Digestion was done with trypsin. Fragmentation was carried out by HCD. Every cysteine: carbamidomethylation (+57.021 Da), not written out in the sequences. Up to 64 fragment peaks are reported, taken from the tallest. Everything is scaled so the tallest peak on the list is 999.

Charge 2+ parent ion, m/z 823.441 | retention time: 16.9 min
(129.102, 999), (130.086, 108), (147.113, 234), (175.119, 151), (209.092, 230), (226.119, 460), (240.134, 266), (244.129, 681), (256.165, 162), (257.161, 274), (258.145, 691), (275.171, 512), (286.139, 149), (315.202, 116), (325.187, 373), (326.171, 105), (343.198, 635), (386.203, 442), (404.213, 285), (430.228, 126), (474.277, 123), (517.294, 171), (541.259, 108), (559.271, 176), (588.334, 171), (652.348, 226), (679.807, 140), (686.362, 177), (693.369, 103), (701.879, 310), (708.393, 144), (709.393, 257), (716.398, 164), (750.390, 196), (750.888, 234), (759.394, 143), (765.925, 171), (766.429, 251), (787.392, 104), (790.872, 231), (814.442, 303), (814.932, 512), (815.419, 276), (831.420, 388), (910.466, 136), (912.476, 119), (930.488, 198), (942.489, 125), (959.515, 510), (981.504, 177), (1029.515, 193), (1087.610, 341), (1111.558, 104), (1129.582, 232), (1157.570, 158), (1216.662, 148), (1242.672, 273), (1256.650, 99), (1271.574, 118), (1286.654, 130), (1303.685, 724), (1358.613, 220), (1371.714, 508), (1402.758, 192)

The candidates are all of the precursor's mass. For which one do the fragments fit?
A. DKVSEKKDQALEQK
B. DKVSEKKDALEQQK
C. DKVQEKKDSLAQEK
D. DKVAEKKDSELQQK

Answer: A
b and y ion matches: 25 for A, 20 for B, 12 for C and 12 for D.

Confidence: 99%
What each peak is:
| m/z | ion |
|---|---|
| 147.113 | y1 |
| 275.171 | y2 |
| 404.213 | y3 |
| 517.294 | y4 |
| 588.334 | y5 |
| 716.398 | y6 |
| 831.420 | y7 |
| 959.515 | y8 |
| 1087.610 | y9 |
| 1216.662 | y10 |
| 1303.685 | y11 |
| 652.348 | y11(2+) |
| 1402.758 | y12 |
| 701.879 | y12(2+) |
| 765.925 | y13(2+) |
| 244.129 | b2 |
| 343.198 | b3 |
| 430.228 | b4 |
| 559.271 | b5 |
| 930.488 | b8 |
| 1129.582 | b10 |
| 1242.672 | b11 |
| 1371.714 | b12 |
| 686.362 | b12(2+) |
| 750.390 | b13(2+) |
| 129.102 | y1-18 |
| 130.086 | y1-17 |
| 257.161 | y2-18 |
| 258.145 | y2-17 |
| 386.203 | y3-18 |
| 942.489 | y8-17 |
| 1286.654 | y11-17 |
| 693.369 | y12-17(2+) |
| 226.119 | b2-18 |
| 325.187 | b3-18 |
| 326.171 | b3-17 |
| 541.259 | b5-18 |
| 912.476 | b8-18 |
| 315.202 | a3 |
| 814.442 | parent-18(2+) |
| 814.932 | parent-17(2+) |
| 750.888 | b13(2+) isotope |
| 766.429 | y13(2+) isotope |